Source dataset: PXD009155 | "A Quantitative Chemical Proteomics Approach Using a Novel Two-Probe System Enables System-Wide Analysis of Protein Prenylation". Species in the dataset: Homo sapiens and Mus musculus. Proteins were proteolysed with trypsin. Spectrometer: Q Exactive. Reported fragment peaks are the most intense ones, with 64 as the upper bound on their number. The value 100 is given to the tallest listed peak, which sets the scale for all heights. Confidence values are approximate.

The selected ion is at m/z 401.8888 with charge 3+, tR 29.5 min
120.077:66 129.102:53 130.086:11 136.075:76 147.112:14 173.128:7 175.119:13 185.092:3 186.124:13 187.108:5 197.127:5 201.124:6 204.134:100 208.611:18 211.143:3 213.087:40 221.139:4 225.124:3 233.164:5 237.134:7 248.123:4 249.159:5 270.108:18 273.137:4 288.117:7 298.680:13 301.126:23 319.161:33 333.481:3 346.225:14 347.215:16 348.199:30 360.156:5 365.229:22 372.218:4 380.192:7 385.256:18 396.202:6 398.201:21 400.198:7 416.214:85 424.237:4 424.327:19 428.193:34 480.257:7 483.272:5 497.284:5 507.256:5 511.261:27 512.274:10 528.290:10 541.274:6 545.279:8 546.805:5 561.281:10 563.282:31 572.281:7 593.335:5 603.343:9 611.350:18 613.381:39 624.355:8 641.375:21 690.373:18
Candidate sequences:
- KVHYLFPDGK (very strong)
Matched intensity: 66%
Source protein: Protein DPCD (DPCD, Q9BVM2)
Position in protein: 25-34
Taxon: Homo sapiens
Residues the ladder does not order: K1-H3
Fragment ions: y1 147.112 | y2 204.134 | y3 319.161 | y4 416.214 | y4²⁺ 208.611 | y5 563.282 | b3 365.229 | b4 528.290 | b5 641.375 | y1-H2O 129.102 | y1-NH3 130.086 | y2-H2O 186.124 | y2-NH3 187.108 | y4-H2O 398.201 | y5-H2O²⁺ 273.137 | b2-NH3 211.143 | b3-H2O 347.215 | b3-NH3 348.199 | b4-NH3 511.261 | b5-NH3 624.355 | a5 613.381 | int. PD-CO 185.092 | int. PD 213.087 | int. VH 237.134 | int. PDG 270.108 | int. FPD 360.156 | int. VHY 400.198 | int. HYLF 561.281 | imm. Y 136.075